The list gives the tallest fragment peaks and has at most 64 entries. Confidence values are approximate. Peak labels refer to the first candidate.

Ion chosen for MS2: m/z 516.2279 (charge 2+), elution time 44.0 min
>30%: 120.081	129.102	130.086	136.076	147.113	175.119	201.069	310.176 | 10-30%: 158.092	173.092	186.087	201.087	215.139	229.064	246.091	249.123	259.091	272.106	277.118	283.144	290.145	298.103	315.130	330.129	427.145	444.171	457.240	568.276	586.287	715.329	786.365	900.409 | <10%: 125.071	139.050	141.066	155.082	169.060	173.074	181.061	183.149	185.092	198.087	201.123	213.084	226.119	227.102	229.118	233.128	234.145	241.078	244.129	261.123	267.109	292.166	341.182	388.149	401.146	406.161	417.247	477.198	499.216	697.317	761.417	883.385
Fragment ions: y1 +K = 147.11, y2 +Y = 310.18, y3 +F = 457.24, y4 +E = 586.29, y5 +E = 715.33, y6 +A = 786.37, y7 +N = 900.41, b2 +MN = 246.09, y1-H2O = 129.10, y1-NH3 = 130.09, y2-H2O = 292.17, y4-H2O = 568.28, y5-H2O = 697.32, y7-NH3 = 883.39, b2-NH3 = 229.06, int. NAE = 315.13, int. AEE = 330.13, int. EEF-H2O = 388.15, int. EEF = 406.16, int. NAEE = 444.17, int. AEEF = 477.20, Imm-F = 120.08, Imm-Y = 136.08
Ranked matches:
  MNAEEFYK, probability 99%
Monoisotopic mass: 1030.4430 Da | Matched intensity: 57% | Backbone bonds with an ion: 7 of 7 | Taxon: Treponema denticola | Order not shown by the fragments: none

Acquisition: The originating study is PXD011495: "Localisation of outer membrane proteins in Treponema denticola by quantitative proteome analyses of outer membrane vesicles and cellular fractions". organism=Treponema denticola ATCC 35405. Enzyme used for proteolysis: trypsin. Measurements were performed with Q Exactive as the instrument.